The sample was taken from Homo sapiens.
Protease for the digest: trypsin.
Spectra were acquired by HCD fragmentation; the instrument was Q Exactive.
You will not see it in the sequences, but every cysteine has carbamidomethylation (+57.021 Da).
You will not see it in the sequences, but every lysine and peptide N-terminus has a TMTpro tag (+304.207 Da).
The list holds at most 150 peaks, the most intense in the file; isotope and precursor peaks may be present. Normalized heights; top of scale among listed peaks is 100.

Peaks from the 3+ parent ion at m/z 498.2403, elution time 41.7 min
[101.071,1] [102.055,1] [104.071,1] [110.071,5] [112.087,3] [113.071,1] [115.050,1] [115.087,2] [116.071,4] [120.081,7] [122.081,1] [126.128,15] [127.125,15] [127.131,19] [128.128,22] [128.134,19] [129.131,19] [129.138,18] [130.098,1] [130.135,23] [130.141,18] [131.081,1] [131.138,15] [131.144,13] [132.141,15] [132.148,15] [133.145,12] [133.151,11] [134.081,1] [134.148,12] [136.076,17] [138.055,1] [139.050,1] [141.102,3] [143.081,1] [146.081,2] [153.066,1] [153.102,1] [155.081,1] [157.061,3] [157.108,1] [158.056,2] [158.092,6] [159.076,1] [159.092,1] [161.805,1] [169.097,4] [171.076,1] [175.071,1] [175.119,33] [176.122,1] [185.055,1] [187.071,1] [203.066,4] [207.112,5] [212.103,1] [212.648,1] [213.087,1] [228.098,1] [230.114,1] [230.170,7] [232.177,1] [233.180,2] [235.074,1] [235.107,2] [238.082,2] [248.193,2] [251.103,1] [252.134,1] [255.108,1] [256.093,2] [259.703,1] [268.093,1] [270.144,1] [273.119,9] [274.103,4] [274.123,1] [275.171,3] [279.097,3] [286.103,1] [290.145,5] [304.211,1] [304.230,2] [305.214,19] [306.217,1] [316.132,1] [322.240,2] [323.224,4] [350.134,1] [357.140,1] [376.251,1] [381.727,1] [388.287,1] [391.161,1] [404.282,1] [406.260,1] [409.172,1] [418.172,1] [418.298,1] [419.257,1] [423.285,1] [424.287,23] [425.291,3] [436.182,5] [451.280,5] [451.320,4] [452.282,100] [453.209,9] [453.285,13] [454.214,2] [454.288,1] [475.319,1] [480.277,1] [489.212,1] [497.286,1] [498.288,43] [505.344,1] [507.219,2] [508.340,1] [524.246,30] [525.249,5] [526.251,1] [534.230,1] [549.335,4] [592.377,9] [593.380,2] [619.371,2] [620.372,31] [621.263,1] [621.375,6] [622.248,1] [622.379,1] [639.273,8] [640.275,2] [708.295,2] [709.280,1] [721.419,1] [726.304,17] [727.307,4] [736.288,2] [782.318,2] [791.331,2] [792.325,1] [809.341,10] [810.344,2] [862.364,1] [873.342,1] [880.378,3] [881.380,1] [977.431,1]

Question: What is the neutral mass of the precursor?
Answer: Mass (neutral) 1491.699 Da, computed as (m/z − 1.00728) × 3.

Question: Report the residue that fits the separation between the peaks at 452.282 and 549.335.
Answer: The spacing of 97.053 matches proline (P), whose residue mass is 97.053.

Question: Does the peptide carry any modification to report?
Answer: Yes - oxidation on M4.

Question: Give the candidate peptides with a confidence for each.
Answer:
  FPAM(+15.99)SDAYDR - 0.99

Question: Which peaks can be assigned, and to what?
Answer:
175.119: y1
290.145: y2
453.209: y3
524.246: y4
639.273: y5
726.304: y6
873.342: y7
452.282: b1
549.335: b2
620.372: b3
157.108: y1-H2O
158.092: y1-NH3
273.119: y2-NH3
436.182: y3-NH3
507.219: y4-NH3
621.263: y5-H2O
622.248: y5-NH3
708.295: y6-H2O
709.280: y6-NH3
809.341: y7-CH4SO
880.378: y8-CH4SO
977.431: y9-CH4SO
424.287: a1
592.377: a3
141.102: PA-CO internal
159.076: DA-CO internal
169.097: PA internal
175.071: SD-CO internal
185.055: SD-H2O internal
187.071: DA internal
203.066: SD internal
207.112: AY-CO internal
235.074: M(+15.99)S internal
235.107: AY internal
251.103: YD-CO internal
256.093: SDA-H2O internal
274.103: SDA internal
279.097: YD internal
316.132: PAM(+15.99) internal
350.134: DAY internal
112.087: Imm-R-NH3
120.081: Imm-F
136.076: Imm-Y
305.214: tag ion
126.128: tag reporter
127.125: tag reporter
127.131: tag reporter
128.128: tag reporter
128.134: tag reporter
129.131: tag reporter
129.138: tag reporter
130.135: tag reporter
130.141: tag reporter
131.138: tag reporter
131.144: tag reporter
132.141: tag reporter
132.148: tag reporter
133.145: tag reporter
133.151: tag reporter
134.148: tag reporter
176.122: y1 iso1
274.123: y2-NH3 iso1
306.217: tag ion iso1
425.291: a1 iso1
453.285: b1 iso1
454.214: y3 iso1
454.288: b1 iso2
525.249: y4 iso1
526.251: y4 iso2
593.380: a3 iso1
621.375: b3 iso1
622.379: b3 iso2
640.275: y5 iso1
727.307: y6 iso1
810.344: y7-CH4SO iso1
881.380: y8-CH4SO iso1

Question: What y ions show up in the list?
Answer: y1, y2, y3, y4, y5, y6 and y7.

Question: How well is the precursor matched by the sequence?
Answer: We calculate m/z 498.2402, so the error is +0.1 ppm.

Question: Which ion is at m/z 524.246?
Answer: m/z 524.246 is y4: the last 4 residues (AYDR), charge 1+.